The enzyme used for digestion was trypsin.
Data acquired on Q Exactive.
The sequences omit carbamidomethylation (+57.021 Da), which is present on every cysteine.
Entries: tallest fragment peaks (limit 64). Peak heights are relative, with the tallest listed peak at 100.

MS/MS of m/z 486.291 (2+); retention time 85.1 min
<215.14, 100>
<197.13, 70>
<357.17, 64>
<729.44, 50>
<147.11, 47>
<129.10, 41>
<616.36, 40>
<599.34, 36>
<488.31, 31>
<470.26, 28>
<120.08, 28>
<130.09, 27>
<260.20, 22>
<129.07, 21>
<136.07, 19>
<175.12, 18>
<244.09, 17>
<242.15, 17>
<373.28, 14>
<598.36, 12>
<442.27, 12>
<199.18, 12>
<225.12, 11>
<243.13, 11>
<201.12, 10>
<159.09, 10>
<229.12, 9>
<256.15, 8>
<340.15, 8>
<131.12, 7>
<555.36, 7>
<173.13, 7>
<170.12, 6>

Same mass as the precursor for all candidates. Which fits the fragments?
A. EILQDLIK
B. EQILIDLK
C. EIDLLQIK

A, sequence EILQDLIK. The matched b and y ions number 7 for A, 3 for B and 4 for C.

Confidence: 99%
Peak identities: 129.10 (y1-H2O), 130.09 (y1-NH3), 147.11 (y1), 201.12 (internal DL-CO), 215.14 (a2), 225.12 (b2-H2O), 229.12 (internal DL), 242.15 (internal LQ), 243.13 (b2), 244.09 (internal QD), 260.20 (y2), 357.17 (internal LQD), 373.28 (y3), 470.26 (internal ILQD), 488.31 (y4), 598.36 (y5-H2O), 599.34 (y5-NH3), 616.36 (y5), 729.44 (y6)